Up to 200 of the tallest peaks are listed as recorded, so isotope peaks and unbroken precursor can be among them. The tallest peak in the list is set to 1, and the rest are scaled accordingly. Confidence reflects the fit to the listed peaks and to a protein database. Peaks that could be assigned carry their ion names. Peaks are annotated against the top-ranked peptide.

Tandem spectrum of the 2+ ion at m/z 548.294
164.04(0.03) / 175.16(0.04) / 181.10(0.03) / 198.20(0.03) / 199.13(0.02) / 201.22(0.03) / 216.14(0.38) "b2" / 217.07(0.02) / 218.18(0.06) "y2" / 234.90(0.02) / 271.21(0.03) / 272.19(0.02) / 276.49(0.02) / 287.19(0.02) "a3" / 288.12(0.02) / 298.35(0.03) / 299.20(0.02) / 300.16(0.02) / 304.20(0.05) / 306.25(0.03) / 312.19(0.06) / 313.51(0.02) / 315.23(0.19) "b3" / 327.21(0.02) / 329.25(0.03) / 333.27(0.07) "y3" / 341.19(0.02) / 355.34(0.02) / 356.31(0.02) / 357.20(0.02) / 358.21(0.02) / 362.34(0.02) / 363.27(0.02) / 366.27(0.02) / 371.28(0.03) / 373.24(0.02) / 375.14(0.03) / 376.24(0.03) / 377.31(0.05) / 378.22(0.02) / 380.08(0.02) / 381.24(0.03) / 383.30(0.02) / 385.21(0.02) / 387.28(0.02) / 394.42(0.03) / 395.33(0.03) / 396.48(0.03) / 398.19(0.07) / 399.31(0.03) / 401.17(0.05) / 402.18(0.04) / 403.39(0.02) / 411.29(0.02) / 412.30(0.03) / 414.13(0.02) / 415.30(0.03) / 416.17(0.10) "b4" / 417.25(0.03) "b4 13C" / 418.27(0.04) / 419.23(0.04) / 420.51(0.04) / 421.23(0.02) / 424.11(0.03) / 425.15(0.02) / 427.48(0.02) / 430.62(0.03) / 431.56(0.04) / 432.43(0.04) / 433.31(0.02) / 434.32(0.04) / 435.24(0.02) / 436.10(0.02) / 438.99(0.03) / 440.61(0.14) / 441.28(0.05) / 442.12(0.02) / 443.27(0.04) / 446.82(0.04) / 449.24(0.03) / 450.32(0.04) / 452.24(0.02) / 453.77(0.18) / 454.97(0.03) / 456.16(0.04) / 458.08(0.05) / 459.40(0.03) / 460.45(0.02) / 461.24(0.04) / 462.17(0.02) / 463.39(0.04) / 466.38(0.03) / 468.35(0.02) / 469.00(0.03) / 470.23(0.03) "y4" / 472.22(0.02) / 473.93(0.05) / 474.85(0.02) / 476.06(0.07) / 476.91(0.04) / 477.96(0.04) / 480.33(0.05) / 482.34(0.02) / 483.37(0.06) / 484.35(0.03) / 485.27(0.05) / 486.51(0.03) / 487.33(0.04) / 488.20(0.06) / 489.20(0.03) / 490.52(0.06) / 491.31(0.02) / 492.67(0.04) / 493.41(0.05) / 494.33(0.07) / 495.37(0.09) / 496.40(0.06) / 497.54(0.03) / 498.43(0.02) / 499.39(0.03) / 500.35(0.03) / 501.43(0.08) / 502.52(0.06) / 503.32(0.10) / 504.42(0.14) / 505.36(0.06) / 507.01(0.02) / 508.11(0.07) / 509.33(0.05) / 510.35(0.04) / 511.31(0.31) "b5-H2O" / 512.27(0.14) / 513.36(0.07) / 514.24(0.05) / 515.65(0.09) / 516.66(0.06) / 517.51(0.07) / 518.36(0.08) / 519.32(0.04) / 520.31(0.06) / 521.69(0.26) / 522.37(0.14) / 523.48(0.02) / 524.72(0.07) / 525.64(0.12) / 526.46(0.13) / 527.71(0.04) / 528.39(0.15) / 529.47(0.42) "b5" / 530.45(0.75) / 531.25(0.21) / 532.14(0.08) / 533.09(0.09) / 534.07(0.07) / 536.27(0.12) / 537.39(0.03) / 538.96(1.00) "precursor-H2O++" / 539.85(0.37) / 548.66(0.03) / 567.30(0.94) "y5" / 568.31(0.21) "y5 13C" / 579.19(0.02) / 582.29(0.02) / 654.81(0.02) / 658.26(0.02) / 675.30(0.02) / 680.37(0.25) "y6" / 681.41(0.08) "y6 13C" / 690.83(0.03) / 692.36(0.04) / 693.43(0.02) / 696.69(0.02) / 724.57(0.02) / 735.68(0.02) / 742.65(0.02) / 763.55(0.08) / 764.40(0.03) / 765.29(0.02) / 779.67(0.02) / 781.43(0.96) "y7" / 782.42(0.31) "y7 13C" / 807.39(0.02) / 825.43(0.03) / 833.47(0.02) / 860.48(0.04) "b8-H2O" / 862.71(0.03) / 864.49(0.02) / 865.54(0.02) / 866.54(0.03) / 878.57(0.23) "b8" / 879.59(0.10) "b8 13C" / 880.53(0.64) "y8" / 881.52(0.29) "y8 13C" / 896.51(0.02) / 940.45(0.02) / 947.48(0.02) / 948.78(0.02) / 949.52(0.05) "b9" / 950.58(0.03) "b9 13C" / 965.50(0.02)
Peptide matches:
* SQVTLPHDAK, 99%
PTMs: none
Calculated monoisotopic mass: 1094.5720 Da
Share of listed intensity explained: 44%
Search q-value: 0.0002
From protein: Probable cobalt-precorrin-6B C(15)-methyltransferase (decarboxylating) (cbiT, A0A6C0UQV2)
Protein positions: 2-11
Organism: Haloferax volcanii
Measured neutral mass: 1094.573 Da
Stretches of unproven order: S1-Q2

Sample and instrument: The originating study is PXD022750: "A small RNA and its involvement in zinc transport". Organism of origin: Haloferax volcanii. The study characterises the small RNA s479 of the halophilic archaeon Haloferax volcanii by comparing a s479 deletion strain with the wild type. Triplicate cultures of each strain were split into cytosolic and membrane fractions, and each fraction was analysed by label-free GeLC-MS/MS to find proteins under s479 control. Protease: trypsin. Run on LTQ Orbitrap Velos, fragmented with CID. The fragment scans are low resolution (about ±0.5 m/z).